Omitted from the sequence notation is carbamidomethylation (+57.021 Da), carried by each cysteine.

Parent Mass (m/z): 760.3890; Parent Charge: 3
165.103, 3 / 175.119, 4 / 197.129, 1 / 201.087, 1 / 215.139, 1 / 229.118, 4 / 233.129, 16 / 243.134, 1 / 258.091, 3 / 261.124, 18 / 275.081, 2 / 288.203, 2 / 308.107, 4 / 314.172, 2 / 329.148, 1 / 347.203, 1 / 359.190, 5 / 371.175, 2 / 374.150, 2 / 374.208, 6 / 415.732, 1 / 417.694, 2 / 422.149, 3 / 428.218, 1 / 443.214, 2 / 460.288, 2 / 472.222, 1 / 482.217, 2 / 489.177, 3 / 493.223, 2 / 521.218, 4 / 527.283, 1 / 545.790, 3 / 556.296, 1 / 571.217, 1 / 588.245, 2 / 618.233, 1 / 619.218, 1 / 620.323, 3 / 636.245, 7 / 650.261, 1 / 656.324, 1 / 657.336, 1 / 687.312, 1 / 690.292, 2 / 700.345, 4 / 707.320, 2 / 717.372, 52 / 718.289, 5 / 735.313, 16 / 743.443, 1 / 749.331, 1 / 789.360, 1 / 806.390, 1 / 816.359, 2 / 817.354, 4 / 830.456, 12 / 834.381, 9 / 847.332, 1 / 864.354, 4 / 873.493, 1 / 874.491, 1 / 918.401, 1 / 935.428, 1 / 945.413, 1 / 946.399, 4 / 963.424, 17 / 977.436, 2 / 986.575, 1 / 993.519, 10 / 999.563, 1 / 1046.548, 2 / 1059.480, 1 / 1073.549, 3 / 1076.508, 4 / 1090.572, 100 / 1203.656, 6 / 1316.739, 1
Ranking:
1) FCNVDVVEILPYLPCLTAR: 0.99
Modifications: only the fixed ones; Elemental formula: C103H163N25O29S2; Calculated mass: 2278.1490 Da; Precursor error: -1.7 ppm; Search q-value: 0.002; Protein match: Mitochondrial antiviral-signaling protein (MAVS, Q7Z434); Protein's organism: Homo sapiens; Observed mass: 2278.145 Da; Peptide ends: one end was not made by the enzyme; Residues whose order the peaks leave open: F1-C2, T17-A18
Peaks accounted for:
165.103  y3-H2O^2
175.119  y1
197.129  internal-LT-H2O
215.139  internal-LT
229.118  internal-VE
233.129  internal-PY-CO
243.134  internal-EI
258.091  internal-PC
261.124  internal-PY
275.081  internal-CN
308.107  b2
314.172  internal-VDV
329.148  internal-NVD
347.203  y3
359.190  y6^2
371.175  internal-LPC
374.150  internal-CNV
374.208  internal-LPY
415.732  y7^2
422.149  b3
443.214  internal-DVVE
460.288  y4
472.222  internal-PCLT
489.177  internal-CNVD
493.223  a4
521.218  b4
545.790  y9^2
618.233  b5-H2O
619.218  b5-NH3
620.323  y5
636.245  b5
700.345  y6-NH3
707.320  a6
717.372  y6
718.289  b6-NH3
735.313  b6
806.390  a7
817.354  b7-NH3
830.456  y7
834.381  b7
935.428  a8
945.413  b8-H2O
946.399  b8-NH3
963.424  b8
993.519  y8
1059.480  b9-NH3
1073.549  y9-NH3
1076.508  b9
1090.572  y9
1203.656  y10
1316.739  y11

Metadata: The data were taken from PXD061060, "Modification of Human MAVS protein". Organism(s): Homo sapiens. HEK293 cells transfected with MAVS plasmid 24 h; MAVS immunoprecipitated, SDS-PAGE band excised, DTT/iodoacetamide, trypsin in-gel digestion; C18 nanoLC 85-min gradient, Ultimate 3000 coupled to Orbitrap Exploris 480. The sample: strain: HEK293; material: immunoprecipitated MAVS protein gel band; genotype: MAVS overexpression (plasmid transfection); time: 24 h after transfection; extract: MAVS immunoprecipitation, in-gel trypsin digest. Proteolytic enzyme: trypsin. Setup: Orbitrap Exploris 480, HCD.